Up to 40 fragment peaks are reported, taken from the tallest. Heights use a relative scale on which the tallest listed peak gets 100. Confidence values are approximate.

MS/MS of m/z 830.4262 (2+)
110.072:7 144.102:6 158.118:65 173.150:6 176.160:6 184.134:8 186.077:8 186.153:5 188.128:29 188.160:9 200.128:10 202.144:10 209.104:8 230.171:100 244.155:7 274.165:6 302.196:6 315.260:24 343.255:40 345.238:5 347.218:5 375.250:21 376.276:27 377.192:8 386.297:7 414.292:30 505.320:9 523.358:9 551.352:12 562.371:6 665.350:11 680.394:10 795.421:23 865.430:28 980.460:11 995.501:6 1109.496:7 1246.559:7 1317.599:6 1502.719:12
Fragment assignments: 230.17 [intact tag], 343.26 [b1+], 414.29 [b2+], 865.43 [y5+], 376.28 [y1+], 315.26 [a1+], 795.42 [b5+], 551.35 [b3+], 665.35 [y3+], 980.46 [y6+], 680.39 [b4+], 505.32 [y2+], 523.36 [a3+], 209.10 [internal AH], 1246.56 [y8+], 1109.50 [y7+], 110.07 [immonium H], 386.30 [a2+], 1317.60 [y9+], 995.50 [b7+]
First choice: (tmt)-LAHEDAEC(cam)EK(tmt)
Estimated confidence: almost certain, 99%
Modifications: a TMT 6/10/11-plex tag on the N-terminus, carbamidomethylation on C8 and a TMT 6/10/11-plex tag on K10
Molecular formula: C64[13C]8H116N16[15N]2O24S
Calculated monoisotopic mass: 1658.8340 Da
Precursor error: +2.3 ppm
Explained intensity: 62%
Backbone bonds with an ion: 8 of 9
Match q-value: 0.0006
Protein: ATP-binding cassette sub-family F member 2 (Abcf2, Q99LE6)
Organism: Mus musculus
Neutral mass: 1658.838 Da

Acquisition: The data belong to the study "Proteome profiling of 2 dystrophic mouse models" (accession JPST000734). Organism of origin: Mus musculus. Experimental condition: strain: C57BL/6 background; material: tibialis anterior muscle; health: mixed: healthy and Duchenne muscular dystrophy models; time: 16 weeks of age; multiplexed genotypes: wild type, mdx, mdx52 (3 mice each); fraction: IEF fraction 46. The protease here was trypsin. Measured on Q Exactive (HCD).